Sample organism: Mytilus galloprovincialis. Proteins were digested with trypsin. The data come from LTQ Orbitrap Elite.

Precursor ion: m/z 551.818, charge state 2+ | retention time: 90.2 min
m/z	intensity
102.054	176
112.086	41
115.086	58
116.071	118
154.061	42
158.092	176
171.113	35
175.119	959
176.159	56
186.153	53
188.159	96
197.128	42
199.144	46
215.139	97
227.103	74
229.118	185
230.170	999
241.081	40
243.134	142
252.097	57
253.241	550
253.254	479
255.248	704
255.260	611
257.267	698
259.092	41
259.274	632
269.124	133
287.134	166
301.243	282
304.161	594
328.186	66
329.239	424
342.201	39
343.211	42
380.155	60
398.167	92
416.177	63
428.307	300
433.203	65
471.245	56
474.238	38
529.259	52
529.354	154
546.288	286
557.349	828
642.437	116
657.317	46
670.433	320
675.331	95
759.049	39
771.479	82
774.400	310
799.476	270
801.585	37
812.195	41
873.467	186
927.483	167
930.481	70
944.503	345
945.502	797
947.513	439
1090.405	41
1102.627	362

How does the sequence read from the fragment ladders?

Precursor at m/z 551.818 and 2+, hence neutral mass 1101.621 Da.

We read the y series from the C-terminus, starting from water plus a proton (19.018):
y1 175.119: +156.101 = R
y2 304.161: +129.042 = E
y3 433.203: +129.042 = E
y4 546.288: +113.085 = L/I
y5 675.331: +129.043 = E
y6 774.400: +99.069 = V
Gap between the last y ion and the whole peptide (MH+): 328.23 = V with the terminal +229.16

b ions: N-terminus first, starting mass one proton (1.007):
b1 329.239: +328.232 = V with the terminal +229.16
b2 428.307: +99.068 = V
b3 557.349: +129.042 = E
b4 670.433: +113.084 = L/I
b5 799.476: +129.043 = E
Remainder from the last b ion to MH+ minus water: 285.14 = a gap that may be E + R, or V + W (this step gives no order)

Result: [TMT6plex]-VVELEER, 1101.623 Da (calculated). The steps do not tell L from I, so the letters chosen there are not shown by the ladders.

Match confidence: near certain, 99%
Ions assigned:
m/z 175.119: y1
m/z 304.161: y2
m/z 433.203: y3
m/z 546.288: y4
m/z 675.331: y5
m/z 774.400: y6
m/z 329.239: b1
m/z 428.307: b2
m/z 557.349: b3
m/z 670.433: b4
m/z 799.476: b5
m/z 158.092: y1-NH3
m/z 287.134: y2-NH3
m/z 416.177: y3-NH3
m/z 529.259: y4-NH3
m/z 657.317: y5-H2O
m/z 301.243: a1
m/z 529.354: a3
m/z 642.437: a4
m/z 771.479: a5
m/z 1102.627: precursor
m/z 342.201: int. VEL
m/z 471.245: int. VELE
m/z 102.054: imm(E)
m/z 112.086: imm(R-NH3)
m/z 230.170: intact tag